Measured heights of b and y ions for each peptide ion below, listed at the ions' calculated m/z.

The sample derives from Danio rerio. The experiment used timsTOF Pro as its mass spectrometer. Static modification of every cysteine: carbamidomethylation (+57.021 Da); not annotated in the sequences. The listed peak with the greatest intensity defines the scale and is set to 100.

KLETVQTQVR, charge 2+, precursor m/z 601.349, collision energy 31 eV
242.186	22	b2
274.187	10	y2
371.229	23	b3
402.246	41	y3
472.277	31	b4
503.294	72	y4
571.345	18	b5
631.352	100	y5
699.404	5	b6
730.421	25	y6
831.468	64	y7
928.510	15	b8
960.511	60	y8
1027.578	28	b9
1073.595	29	y9

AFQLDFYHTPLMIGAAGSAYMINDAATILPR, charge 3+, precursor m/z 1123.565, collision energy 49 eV
272.172	60	y2
347.171	49	b3
385.256	100	y3
460.255	31	b4
498.340	50	y4
542.311	44	y10^2
575.282	52	b5
599.388	38	y5
607.832	51	y11^2
667.332	42	b11^2
670.425	24	y6
689.363	12	y12^2
722.351	35	b6
732.853	55	b12^2
741.462	39	y7
789.395	43	b13^2
796.909	20	y15^2
817.905	77	b14^2
832.427	31	y16^2
853.424	11	b15^2
856.489	14	y8
867.946	39	y17^2
885.414	38	b7
888.943	34	b16^2
896.457	10	y18^2
917.453	46	b17^2
952.999	55	y19^2
960.969	13	b18^2
970.532	62	y9
996.488	43	b19^2
1022.473	12	b8
1078.020	9	b20^2
1083.616	32	y10
1123.521	9	b9
1123.587	58	y22^2
1143.540	44	b21^2
1200.082	24	b22^2
1214.656	34	y11
1314.617	31	b24^2
1324.172	21	y25^2
1333.658	63	b11
1350.135	20	b25^2
1377.719	9	y12
1436.178	9	b27^2
1448.757	9	y13
1464.698	12	b12
1535.789	9	y14
1577.782	22	b13

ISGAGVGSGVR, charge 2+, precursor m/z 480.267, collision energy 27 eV
418.241	15	y4
475.262	100	y5
574.331	36	y6
631.352	9	y7
702.389	8	y8
759.411	29	y9
846.443	29	y10